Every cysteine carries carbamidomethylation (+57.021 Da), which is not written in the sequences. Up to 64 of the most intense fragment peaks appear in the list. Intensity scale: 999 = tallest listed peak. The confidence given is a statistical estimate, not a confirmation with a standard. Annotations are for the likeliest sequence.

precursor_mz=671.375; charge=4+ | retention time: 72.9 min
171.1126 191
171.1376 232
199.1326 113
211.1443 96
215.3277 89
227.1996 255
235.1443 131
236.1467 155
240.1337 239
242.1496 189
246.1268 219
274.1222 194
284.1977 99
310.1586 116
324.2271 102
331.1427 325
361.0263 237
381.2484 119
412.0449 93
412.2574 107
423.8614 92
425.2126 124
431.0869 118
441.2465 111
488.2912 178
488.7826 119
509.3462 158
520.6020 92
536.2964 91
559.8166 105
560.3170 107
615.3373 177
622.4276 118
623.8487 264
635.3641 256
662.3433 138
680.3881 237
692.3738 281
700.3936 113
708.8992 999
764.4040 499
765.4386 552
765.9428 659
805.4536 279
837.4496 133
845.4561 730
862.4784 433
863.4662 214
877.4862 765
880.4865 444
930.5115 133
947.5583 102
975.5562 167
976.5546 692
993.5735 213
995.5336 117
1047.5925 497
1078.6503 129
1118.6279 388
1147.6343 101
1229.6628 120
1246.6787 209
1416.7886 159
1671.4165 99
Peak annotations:
171.1126  int(LG)
211.1443  int(PL)
242.1496  int(LQ)
246.1268  int(IC-CO)
274.1222  int(IC)
284.1977  int(LLG)
324.2271  int(PLL)
331.1427  int(GIC)
381.2484  int(PLLG)
412.2574  int(LGLQ)
488.2912  y4
488.7826  y8++
559.8166  y10++
560.3170  y10++ iso1
615.3373  y11-NH3++
623.8487  y11++
635.3641  y5
680.3881  y12++
692.3738  b6-H2O
700.3936  y13-NH3++
708.8992  y13++
764.4040  y6
765.4386  y14++
765.9428  y14++ iso1
805.4536  b7-H2O
845.4561  y15++
862.4784  b8-H2O
863.4662  b8-NH3
877.4862  y7
880.4865  b8
930.5115  y17++
975.5562  b9-H2O
976.5546  y8
993.5735  b9
1047.5925  y9
1118.6279  y10
1229.6628  y11-NH3
1246.6787  y11
1416.7886  y13
Rank 1: ENQKPLLGICLGLQAAVIEFARNK
Probability: 99%
Matched intensity: 77% | Backbone bonds with an ion: 14 of 23 | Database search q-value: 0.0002 | From protein: CTP synthase (Ctps, Q9VUL1) | Species: Drosophila melanogaster

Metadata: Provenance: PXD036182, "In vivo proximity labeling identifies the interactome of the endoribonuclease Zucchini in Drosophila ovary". Taxonomy: Drosophila melanogaster. The sample: material: ovary; extract: streptavidin-enriched biotinylated peptides. Peptides were generated by digestion with trypsin. The measurements used Orbitrap Eclipse as the mass spectrometer and HCD for fragmentation.